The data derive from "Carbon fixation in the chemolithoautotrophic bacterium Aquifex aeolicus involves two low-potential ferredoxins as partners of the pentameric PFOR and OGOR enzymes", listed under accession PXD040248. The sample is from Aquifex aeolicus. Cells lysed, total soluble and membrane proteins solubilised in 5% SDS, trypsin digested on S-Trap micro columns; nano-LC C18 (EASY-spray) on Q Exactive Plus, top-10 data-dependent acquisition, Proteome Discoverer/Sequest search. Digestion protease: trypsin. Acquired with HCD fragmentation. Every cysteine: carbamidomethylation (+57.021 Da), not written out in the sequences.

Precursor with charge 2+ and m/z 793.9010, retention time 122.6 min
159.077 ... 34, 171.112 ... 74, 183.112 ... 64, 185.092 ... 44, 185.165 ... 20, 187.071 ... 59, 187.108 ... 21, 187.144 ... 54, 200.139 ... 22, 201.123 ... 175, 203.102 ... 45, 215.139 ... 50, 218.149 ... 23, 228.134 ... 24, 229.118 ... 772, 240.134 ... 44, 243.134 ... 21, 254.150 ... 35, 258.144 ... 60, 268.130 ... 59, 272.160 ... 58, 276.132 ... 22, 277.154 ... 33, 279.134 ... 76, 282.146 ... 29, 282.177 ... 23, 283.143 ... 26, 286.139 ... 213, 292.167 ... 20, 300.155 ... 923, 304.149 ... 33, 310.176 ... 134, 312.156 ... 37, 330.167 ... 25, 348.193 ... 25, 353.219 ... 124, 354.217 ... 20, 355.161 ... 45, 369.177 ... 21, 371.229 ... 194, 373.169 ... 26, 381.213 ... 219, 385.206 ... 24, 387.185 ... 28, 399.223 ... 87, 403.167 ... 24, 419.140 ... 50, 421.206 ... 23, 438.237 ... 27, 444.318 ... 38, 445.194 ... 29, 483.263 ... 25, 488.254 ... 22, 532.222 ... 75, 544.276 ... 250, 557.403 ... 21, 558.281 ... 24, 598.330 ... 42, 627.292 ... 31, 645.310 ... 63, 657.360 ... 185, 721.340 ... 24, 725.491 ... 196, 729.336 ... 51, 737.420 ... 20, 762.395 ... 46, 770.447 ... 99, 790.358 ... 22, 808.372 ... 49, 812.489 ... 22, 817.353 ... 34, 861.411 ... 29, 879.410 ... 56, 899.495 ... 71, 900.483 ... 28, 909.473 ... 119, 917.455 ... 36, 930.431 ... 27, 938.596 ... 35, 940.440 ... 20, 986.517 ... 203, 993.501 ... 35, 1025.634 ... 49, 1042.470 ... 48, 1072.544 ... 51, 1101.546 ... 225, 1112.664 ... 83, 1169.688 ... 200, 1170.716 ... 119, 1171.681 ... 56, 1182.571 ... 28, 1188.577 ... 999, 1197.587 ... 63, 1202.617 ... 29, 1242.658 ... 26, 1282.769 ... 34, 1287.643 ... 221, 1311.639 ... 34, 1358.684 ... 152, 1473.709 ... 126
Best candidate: IDAVSDSEILYAYK, 99%
Theoretical neutral mass: 1585.7876 Da; Backbone bonds with an ion: 11 of 13; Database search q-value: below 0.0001; Species: Aquifex aeolicus; Neutral mass: 1585.787 Da; Stretches of unproven order: S7-E8, Y13-K14
Identified fragments:
310.176	y2+
381.213	y3+
544.276	y4+
657.360	y5+
770.447	y6+
986.517	y8+
1101.546	y9+
1188.577	y10+
1287.643	y11+
1358.684	y12+
1473.709	y13+
229.118	b2+
300.155	b3+
399.223	b4+
817.353	b8+
930.431	b9+
292.167	y2-H2O+
282.146	b3-H2O+
201.123	a2+
272.160	a3+
371.229	a4+
159.077	DA-CO internal
171.112	AV internal
187.071	DA internal
187.108	VS internal
215.139	EI-CO internal
240.134	AVS-H2O internal
243.134	EI internal
258.144	AVS internal
277.154	LY internal
286.139	DAV internal
312.156	SEI-H2O internal
330.167	SEI internal
348.193	LYA internal
373.169	DAVS internal
419.140	SDSE internal
445.194	DSEI internal